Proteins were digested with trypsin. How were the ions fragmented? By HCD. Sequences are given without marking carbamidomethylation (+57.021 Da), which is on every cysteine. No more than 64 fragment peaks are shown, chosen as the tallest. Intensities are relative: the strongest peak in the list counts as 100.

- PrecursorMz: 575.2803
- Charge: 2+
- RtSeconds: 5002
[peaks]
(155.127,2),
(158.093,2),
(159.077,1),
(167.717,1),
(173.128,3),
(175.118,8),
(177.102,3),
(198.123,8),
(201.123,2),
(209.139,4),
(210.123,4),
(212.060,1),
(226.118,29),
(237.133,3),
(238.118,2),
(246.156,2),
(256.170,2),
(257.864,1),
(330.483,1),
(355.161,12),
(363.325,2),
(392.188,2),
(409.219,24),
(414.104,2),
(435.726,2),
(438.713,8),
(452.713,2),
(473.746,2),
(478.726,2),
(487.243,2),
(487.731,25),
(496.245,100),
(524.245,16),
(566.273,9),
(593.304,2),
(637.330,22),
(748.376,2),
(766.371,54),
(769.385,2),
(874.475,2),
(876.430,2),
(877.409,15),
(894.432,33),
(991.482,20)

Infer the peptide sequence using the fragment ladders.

With a charge of 2+, the precursor at m/z 575.2803 amounts to 1148.546 Da as a neutral molecule.

y ions, from the C-terminus, starting at water plus a proton (19.018):
y1 175.118: +156.100 = R
y2 246.156: +71.038 = A
y3 409.219: +163.063 = Y
y4 524.245: +115.026 = D
y5 637.330: +113.085 = L/I
y6 766.371: +129.041 = maybe E
y7 894.432: +128.061 = Q
y8 991.482: +97.050 = P
Whole peptide (MH+) minus the last y ion: 158.07 = a gap that could be A + S, or G + T

Partial sequence: [158.07 Da]PQ[129.041 Da]LDYAR. Mass does not tell L from I, so L stands for either.

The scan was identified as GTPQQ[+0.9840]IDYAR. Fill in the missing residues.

Gap 158.07 -> GT (158.069)
Gap 129.041 -> Q[+0.9840] (129.043)
Total: 1148.546 Da calculated, 1148.546 Da from the precursor.

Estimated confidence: 99%
Peak annotations: y1-17 = 158.09 | b2 = 159.08 | y1 = 175.12 | internal PQ-28 = 198.12 | internal PQ = 226.12 | b3-18 = 238.12 | y2 = 246.16 | internal PQQ[+0.9840] = 355.16 | y3-17 = 392.19 | y3 = 409.22 | y7-18^2 = 438.71 | y8-18^2 = 487.24 | y8-17^2 = 487.73 | y8^2 = 496.25 | y4 = 524.25 | precursor-18^2 = 566.27 | y5 = 637.33 | y6 = 766.37 | y7-17 = 877.41 | y7 = 894.43 | y8 = 991.48